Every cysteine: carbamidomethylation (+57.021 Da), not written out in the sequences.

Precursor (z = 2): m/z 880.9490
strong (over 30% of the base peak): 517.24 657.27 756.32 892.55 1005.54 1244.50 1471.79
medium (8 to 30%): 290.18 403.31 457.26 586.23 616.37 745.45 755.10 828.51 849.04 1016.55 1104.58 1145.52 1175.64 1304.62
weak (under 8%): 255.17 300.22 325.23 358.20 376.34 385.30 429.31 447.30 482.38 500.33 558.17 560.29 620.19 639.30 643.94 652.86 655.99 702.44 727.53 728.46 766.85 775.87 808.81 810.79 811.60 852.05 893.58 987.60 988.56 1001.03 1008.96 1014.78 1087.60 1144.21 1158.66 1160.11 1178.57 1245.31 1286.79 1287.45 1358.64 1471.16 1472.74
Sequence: (pyro)-QVFVEAVIM(ox)EVNLDR
Match probability: 0.99
Modified residues: cyclisation to pyroglutamate on the N-terminus and oxidation on M9; Elemental formula: C78H125N19O25S; Calculated mass: 1759.8815 Da; Mass error: +1.1 ppm; Matched intensity: 85%; Bonds covered: 11 of 14; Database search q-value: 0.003; Precursor neutral mass: 1759.883 Da
Peak annotations:
- 290.18: y2
- 358.20: b3
- 385.30: y3-H2O
- 403.31: y3
- 429.31: a4
- 457.26: b4
- 500.33: y4-NH3
- 517.24: y4
- 558.17: a5
- 586.23: b5
- 616.37: y5
- 639.30: b6-H2O
- 652.86: y11^2
- 657.27: b6
- 702.44: y12^2
- 727.53: y6-H2O
- 745.45: y6
- 756.32: b7
- 892.55: y7
- 893.58: y7 isotope
- 987.60: y8-H2O
- 1005.54: y8
- 1016.55: b9
- 1087.60: y9-NH3
- 1104.58: y9
- 1145.52: b10
- 1158.66: y10-NH3
- 1175.64: y10
- 1244.50: b11
- 1245.31: b11 isotope
- 1286.79: y11-H2O
- 1304.62: y11
- 1358.64: b12
- 1471.79: b13
- 1472.74: b13 isotope

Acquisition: Experimental condition: material: cell envelope. Digestion enzyme: trypsin. Mass spectrometer: LTQ Orbitrap Elite. Fragmentation method: CID. Low-resolution MS/MS; allow 0.5 m/z on fragment masses.